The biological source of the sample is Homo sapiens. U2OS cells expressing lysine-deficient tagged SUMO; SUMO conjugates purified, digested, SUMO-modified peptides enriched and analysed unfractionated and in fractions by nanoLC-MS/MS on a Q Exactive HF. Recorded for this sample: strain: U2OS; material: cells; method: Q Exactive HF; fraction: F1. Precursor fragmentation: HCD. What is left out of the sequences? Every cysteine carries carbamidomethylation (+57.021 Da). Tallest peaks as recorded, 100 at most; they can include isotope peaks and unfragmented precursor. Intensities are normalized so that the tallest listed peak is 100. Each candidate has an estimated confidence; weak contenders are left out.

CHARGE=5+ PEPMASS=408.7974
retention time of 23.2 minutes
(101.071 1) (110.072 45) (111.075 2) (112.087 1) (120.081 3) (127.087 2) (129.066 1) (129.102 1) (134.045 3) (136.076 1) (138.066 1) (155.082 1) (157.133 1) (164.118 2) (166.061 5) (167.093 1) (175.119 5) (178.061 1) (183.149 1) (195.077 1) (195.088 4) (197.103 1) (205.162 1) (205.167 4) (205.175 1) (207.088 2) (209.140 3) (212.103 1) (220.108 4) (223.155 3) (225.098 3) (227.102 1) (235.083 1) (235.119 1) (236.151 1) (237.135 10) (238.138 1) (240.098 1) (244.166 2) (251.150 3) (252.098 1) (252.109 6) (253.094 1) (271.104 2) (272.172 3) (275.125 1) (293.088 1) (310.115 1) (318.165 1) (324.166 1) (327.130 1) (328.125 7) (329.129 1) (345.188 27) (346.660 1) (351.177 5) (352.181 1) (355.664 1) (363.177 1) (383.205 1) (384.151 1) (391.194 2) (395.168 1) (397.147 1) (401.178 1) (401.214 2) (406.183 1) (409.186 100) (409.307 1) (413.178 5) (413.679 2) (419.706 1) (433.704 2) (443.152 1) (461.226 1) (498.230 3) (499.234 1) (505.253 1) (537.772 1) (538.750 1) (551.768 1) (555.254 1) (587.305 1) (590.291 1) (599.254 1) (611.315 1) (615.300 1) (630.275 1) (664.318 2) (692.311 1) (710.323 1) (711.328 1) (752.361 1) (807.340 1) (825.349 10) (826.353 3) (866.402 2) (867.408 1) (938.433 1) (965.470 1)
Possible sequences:
- VHNPGHSHVHLPERN[Deamidated]GHD: 99%
Calculated monoisotopic mass: 2038.9470 Da
Precursor error: +1.8 ppm
Backbone bonds with an ion: 12 of 17
Protein: Zinc transporter ZIP10 (SLC39A10, Q9ULF5)
Neutral mass: 2038.951 Da
Ions assigned: 110.07 (immonium H), 111.08 (immonium H M+1), 112.09 (immonium R-NH3), 127.09 (internal PG-CO), 134.05 (y1), 155.08 (internal PG), 167.09 (internal GH-CO), 195.09 (internal GH), 197.10 (internal HS-CO), 207.09 (internal HS-H2O), 209.14 (a2), 212.10 (internal NP), 223.16 (internal HL-CO), 225.10 (internal HS), 227.10 (internal PE), 237.14 (b2), 238.14 (b2 M+1), 251.15 (internal HL), 252.11 (internal HN), 253.09 (y2-H2O), 271.10 (y2), 310.12 (y3-H2O), 324.17 (internal SHV), 328.13 (y3), 329.13 (y3 M+1), 351.18 (b3), 352.18 (b3 M+1), 383.21 (internal PER), 401.18 (internal ERN[Deamidated]), 406.18 (internal HNPG), 413.18 (y7 2+), 413.68 (y7 2+ M+1), 433.70 (b8 2+), 443.15 (y4), 461.23 (internal HSHV), 498.23 (internal PERN[Deamidated]), 499.23 (internal PERN[Deamidated] M+1), 505.25 (b5), 551.77 (b10 2+), 555.25 (internal PERN[Deamidated]G), 599.25 (y5), 615.30 (internal PGHSHV), 692.31 (internal PERN[Deamidated]GH), 711.33 (b7-H2O), 807.34 (y7-H2O), 825.35 (y7), 826.35 (y7 M+1), 866.40 (b8), 867.41 (b8 M+1), 938.43 (y8), 965.47 (b9)